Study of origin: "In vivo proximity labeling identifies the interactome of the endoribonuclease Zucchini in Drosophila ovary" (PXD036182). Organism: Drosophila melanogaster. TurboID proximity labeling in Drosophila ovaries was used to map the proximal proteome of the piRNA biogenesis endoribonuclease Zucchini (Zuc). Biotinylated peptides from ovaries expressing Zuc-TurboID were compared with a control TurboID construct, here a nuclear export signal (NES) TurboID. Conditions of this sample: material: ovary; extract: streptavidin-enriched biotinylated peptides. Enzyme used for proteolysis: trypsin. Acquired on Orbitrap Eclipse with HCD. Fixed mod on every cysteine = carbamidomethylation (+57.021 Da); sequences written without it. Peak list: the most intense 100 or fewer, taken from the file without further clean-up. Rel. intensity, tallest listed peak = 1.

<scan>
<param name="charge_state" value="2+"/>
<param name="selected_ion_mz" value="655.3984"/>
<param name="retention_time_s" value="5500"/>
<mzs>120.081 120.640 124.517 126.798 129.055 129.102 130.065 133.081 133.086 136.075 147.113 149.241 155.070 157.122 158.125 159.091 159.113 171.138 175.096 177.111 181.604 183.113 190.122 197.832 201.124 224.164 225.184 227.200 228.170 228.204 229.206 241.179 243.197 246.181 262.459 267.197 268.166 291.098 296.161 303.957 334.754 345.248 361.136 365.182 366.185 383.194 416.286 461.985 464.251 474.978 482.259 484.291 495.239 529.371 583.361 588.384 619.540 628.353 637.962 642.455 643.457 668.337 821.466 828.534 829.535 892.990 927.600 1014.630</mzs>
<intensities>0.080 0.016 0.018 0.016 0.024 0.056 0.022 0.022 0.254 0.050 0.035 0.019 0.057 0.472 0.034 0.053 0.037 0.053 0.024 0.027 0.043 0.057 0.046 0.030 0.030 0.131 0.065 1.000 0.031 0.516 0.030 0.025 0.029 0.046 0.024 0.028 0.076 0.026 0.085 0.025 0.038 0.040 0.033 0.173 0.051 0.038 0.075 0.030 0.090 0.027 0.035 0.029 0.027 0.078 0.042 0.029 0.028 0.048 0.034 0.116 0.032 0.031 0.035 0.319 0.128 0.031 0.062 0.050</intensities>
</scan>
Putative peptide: [Gln->pyro-Glu]-QAISVWLLAVVK
Confidence: 0.99
Modifications: cyclisation to pyroglutamate on the N-terminus | Precursor error: +1.3 ppm | Intensity explained: 32% | Cleavages seen: 9 of 11 | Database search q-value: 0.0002 | Protein: Proteasome-associated protein ECM29 homolog (CG8858, Q9V677) | Location: 960-971 | Measured neutral mass: 1308.782 Da
Fragment ions: 828.534 [y7] | 365.182 [b4-H2O] | 829.535 [y7 13C] | 642.455 [y6] | 464.251 [b5-H2O] | 296.161 [b3] | 529.371 [y5] | 268.166 [a3] | 416.286 [y4] | 927.600 [y8] | 129.102 [y1-H2O] | 159.091 [W immonium] | 366.185 [b4-H2O 13C] | 1014.630 [y9] | 246.181 [y2] | 345.248 [y3] | 383.194 [b4] | 147.113 [y1] | 482.259 [b5] | 643.457 [y6 13C] | 228.170 [y2-H2O] | 668.337 [b6] | 484.291 [int(WLLA)]